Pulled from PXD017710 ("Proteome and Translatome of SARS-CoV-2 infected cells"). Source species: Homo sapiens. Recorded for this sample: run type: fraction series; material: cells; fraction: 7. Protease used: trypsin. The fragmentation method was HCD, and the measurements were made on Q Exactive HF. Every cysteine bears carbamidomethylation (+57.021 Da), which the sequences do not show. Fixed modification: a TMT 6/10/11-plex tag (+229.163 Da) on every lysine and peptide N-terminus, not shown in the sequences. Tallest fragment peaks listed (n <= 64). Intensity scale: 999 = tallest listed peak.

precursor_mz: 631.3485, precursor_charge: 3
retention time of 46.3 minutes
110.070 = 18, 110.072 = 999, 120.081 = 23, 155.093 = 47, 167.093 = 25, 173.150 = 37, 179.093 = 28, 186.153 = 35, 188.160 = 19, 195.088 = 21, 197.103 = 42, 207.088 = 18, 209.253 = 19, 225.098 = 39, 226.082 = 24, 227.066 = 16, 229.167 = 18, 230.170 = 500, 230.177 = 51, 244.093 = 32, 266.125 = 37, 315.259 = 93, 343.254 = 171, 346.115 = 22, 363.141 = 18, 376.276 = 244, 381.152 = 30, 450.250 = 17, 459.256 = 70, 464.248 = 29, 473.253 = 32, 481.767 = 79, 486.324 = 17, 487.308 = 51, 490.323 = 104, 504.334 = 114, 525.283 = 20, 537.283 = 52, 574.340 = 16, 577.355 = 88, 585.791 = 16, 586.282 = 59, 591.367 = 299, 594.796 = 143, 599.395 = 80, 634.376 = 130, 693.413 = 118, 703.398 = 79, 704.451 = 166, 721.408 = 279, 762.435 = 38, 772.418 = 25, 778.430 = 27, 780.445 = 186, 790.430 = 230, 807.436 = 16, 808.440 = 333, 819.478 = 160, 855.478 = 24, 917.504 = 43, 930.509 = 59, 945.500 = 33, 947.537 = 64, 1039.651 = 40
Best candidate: IFSGSSHQDLSQK
Probability: 99%
Lower-ranked matches: -
Chemical formula: C77[13C]8H136N20[15N]2O26
Matched intensity: 86%
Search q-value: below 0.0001
Precursor neutral mass: 1891.024 Da
Residues the ladder does not order: none
Peak annotations:
376.276	y1 +K
504.334	y2 +Q
591.367	y3 +S
704.451	y4 +L
819.478	y5 +D
947.537	y6 +Q
343.254	b1 +I
490.323	b2 +F
577.355	b3 +S
634.376	b4 +G
721.408	b5 +S
808.440	b6 +S
945.500	b7 +H
473.253	b7²⁺
537.283	b8²⁺ +Q
594.796	b9²⁺ +D
486.324	y2-H2O
487.308	y2-NH3
574.340	y3-NH3
930.509	y6-NH3
703.398	b5-H2O
790.430	b6-H2O
464.248	b7-H2O²⁺
585.791	b9-H2O²⁺
586.282	b9-NH3²⁺
315.259	a1
693.413	a5
780.445	a6
917.504	a7
197.103	internal SH-CO
207.088	internal SH-H2O
225.098	internal SH
244.093	internal QD
266.125	internal HQ
381.152	internal HQD
110.072	Imm-H
120.081	Imm-F
230.170	intact tag